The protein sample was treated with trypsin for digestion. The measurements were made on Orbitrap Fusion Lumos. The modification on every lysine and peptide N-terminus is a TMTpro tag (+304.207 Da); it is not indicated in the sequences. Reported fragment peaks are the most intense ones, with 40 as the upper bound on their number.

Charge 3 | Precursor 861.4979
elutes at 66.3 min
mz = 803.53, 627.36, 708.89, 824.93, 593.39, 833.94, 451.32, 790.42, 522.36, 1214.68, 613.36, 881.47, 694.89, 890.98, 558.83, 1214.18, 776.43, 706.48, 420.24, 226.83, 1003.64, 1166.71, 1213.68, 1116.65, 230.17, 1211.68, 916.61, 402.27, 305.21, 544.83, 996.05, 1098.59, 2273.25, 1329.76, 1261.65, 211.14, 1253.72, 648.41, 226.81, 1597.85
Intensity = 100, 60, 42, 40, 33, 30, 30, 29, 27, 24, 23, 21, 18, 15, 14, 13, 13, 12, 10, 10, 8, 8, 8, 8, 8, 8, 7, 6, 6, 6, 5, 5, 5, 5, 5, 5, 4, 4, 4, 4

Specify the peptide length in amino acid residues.
Residue count: 14.

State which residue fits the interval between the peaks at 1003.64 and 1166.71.
The residue mass of tyrosine (Y) is 163.06, which matches the gap of 163.07.

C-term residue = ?
Lysine, K.

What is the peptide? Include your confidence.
{"DKTYHYYSLPLAAK": "very strong, 99%"}

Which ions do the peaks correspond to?
451.32 -> y1; 522.36 -> y2; 593.39 -> y3; 706.48 -> y4; 803.53 -> y5; 402.27 -> y5(2+); 916.61 -> y6; 1003.64 -> y7; 1166.71 -> y8; 1329.76 -> y9; 420.24 -> b1; 1116.65 -> b4; 558.83 -> b4(2+); 1253.72 -> b5; 627.36 -> b5(2+); 708.89 -> b6(2+); 790.42 -> b7(2+); 833.94 -> b8(2+); 824.93 -> b8-H2O(2+); 881.47 -> b9-H2O(2+); 211.14 -> int(LP); 305.21 -> cleaved tag

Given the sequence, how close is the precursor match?
Theoretical m/z = 861.4981, thus error = -0.3 ppm.